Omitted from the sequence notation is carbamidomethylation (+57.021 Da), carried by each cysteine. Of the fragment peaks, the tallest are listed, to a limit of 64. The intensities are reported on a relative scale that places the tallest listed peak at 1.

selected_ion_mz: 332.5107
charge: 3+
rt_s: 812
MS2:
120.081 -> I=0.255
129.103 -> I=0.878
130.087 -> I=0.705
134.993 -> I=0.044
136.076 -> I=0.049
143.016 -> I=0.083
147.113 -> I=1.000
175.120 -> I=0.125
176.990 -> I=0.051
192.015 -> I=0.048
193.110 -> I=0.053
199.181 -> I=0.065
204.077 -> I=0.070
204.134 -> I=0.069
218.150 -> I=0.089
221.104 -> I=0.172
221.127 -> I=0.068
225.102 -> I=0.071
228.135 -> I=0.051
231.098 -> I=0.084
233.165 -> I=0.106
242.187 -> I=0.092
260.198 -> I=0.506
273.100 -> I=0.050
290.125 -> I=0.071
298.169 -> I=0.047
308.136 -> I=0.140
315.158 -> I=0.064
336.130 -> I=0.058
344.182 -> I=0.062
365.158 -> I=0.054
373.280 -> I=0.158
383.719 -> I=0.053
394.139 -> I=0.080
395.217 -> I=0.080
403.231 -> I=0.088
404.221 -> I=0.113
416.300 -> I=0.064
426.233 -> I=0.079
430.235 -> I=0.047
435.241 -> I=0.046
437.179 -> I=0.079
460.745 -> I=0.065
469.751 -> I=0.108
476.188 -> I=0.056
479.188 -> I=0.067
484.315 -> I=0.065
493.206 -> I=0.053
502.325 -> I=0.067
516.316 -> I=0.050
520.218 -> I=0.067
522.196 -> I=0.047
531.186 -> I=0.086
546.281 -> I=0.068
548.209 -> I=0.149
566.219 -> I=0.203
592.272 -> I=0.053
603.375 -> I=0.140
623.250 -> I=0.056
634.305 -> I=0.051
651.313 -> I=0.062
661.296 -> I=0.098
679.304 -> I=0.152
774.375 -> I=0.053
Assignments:
ion	m/z
y1 +K	147.11
y2 +L	260.20
y3 +I	373.28
y4 +E	502.33
y5 +T	603.38
y8(2+) +N[Ammonia-loss]TH	469.75
b6	623.25
y1-18	129.10
y1-17	130.09
y2-18	242.19
y4-18	484.32
y8-18(2+)	460.75
b5-18	476.19
int(N[Ammonia-loss]TH)	336.13
int(TEI)	344.18
int(N[Ammonia-loss]THT)	437.18
Matches:
1. GN[Ammonia-loss]THTEILK: 70%
Measured neutral mass: 994.510 Da

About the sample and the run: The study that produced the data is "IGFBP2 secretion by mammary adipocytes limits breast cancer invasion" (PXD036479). Biological source: Homo sapiens. Experimental condition: material: conditioned medium; extract: GFP-trap immunoprecipitation after DTBP cross-linking. Digestion was done with trypsin. Recorded with HCD fragmentation (instrument: Q Exactive HF).